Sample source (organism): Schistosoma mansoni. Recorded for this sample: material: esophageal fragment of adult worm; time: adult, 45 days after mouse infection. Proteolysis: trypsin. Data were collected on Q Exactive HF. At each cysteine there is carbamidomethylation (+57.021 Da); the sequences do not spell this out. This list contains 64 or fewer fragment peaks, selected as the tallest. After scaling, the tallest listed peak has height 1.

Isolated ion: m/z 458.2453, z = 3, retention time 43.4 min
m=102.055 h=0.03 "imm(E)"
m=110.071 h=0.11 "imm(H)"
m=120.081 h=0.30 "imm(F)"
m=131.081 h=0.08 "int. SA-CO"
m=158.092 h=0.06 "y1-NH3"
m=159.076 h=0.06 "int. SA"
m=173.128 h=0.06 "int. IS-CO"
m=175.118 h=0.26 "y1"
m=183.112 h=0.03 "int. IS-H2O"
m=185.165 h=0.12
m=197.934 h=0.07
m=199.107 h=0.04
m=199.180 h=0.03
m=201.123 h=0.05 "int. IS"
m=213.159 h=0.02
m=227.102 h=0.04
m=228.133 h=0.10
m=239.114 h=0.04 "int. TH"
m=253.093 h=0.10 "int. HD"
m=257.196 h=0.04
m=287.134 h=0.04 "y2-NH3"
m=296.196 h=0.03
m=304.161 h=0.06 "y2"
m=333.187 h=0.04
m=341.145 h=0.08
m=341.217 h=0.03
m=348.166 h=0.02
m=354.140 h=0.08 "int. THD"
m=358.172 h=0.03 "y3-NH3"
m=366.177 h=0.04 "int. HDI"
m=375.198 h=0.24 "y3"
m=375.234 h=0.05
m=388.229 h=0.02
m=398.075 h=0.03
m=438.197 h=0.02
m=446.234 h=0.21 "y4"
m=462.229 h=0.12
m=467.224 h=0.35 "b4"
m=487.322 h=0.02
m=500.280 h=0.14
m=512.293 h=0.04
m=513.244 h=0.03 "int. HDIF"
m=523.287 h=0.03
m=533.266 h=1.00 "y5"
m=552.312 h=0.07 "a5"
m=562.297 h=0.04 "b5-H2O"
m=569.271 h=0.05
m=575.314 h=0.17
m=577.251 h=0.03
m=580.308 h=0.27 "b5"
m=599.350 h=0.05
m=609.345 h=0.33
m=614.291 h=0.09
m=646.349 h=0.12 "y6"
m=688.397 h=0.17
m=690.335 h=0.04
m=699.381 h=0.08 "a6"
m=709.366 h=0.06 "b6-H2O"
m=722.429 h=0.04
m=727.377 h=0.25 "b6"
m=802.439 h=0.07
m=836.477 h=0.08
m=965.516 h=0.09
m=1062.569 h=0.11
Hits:
* LTHDIFISAAER (confidence 99%)
Modified residues: none | Chemical formula: C61H97N17O19 | Calculated monoisotopic mass: 1371.7147 Da | Bond coverage: 8 of 11 | Protein match: Proteasome subunit beta (G4VAQ6) | Location: 173-184 | Species: Schistosoma mansoni | Precursor neutral mass: 1371.714 Da
Probable second peptide in the scan: VLPPENLPHLSR (3+, m/z 457.93): b2 = 213.159; y3 = 375.234; y4 = 512.293; y5 = 609.345; y6 = 722.429; y7 = 836.477; y8 = 965.516; y9 = 1062.569